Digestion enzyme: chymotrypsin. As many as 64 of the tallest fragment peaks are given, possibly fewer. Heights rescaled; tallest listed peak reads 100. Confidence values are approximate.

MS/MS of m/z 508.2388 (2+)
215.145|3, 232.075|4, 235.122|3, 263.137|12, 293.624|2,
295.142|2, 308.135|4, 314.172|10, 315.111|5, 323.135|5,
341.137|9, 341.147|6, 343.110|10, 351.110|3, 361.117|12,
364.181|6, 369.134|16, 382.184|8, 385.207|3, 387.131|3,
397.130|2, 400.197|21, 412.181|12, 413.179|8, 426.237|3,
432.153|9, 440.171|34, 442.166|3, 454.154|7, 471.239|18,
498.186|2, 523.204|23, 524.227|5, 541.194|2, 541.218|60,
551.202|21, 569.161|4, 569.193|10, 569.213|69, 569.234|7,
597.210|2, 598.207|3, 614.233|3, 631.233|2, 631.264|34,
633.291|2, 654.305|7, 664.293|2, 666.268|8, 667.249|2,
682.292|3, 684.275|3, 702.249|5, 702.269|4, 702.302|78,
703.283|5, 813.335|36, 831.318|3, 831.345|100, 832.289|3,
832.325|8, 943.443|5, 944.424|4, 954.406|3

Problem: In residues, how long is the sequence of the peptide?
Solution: Peptide length = 9 residues.

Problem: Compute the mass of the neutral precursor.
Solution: 1014.463 Da, i.e. (m/z − 1.00728) × 2.

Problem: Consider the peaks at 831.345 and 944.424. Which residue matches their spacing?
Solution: The gap is 113.079, which matches leucine or isoleucine (L/I), residue mass 113.084.

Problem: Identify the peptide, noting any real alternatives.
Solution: ALEAC[Carbamidomethyl]AHPF (prob. 0.99)

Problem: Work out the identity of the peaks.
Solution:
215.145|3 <?>, 232.075|4 <AC[Carbamidomethyl] internal>, 235.122|3 <?>, 263.137|12 <y2>, 293.624|2 <?>,
295.142|2 <?>, 308.135|4 <?>, 314.172|10 <b3>, 315.111|5 <?>, 323.135|5 <?>,
341.137|9 <?>, 341.147|6 <?>, 343.110|10 <?>, 351.110|3 <?>, 361.117|12 <EAC[Carbamidomethyl] internal>,
364.181|6 <?>, 369.134|16 <C[Carbamidomethyl]AH internal>, 382.184|8 <y3-H2O>, 385.207|3 <b4>, 387.131|3 <?>,
397.130|2 <?>, 400.197|21 <y3>, 412.181|12 <?>, 413.179|8 <?>, 426.237|3 <?>,
432.153|9 <EAC[Carbamidomethyl]A internal>, 440.171|34 <AC[Carbamidomethyl]AH internal>, 442.166|3 <?>, 454.154|7 <?>, 471.239|18 <y4>,
498.186|2 <?>, 523.204|23 <?>, 524.227|5 <?>, 541.194|2 <?>, 541.218|60 <?>,
551.202|21 <?>, 569.161|4 <?>, 569.193|10 <?>, 569.213|69 <?>, 569.234|7 <?>,
597.210|2 <?>, 598.207|3 <?>, 614.233|3 <?>, 631.233|2 <?>, 631.264|34 <y5>,
633.291|2 <?>, 654.305|7 <?>, 664.293|2 <?>, 666.268|8 <?>, 667.249|2 <?>,
682.292|3 <?>, 684.275|3 <?>, 702.249|5 <?>, 702.269|4 <?>, 702.302|78 <y6>,
703.283|5 <?>, 813.335|36 <y7-H2O>, 831.318|3 <?>, 831.345|100 <y7>, 832.289|3 <?>,
832.325|8 <?>, 943.443|5 <?>, 944.424|4 <y8>, 954.406|3 <?>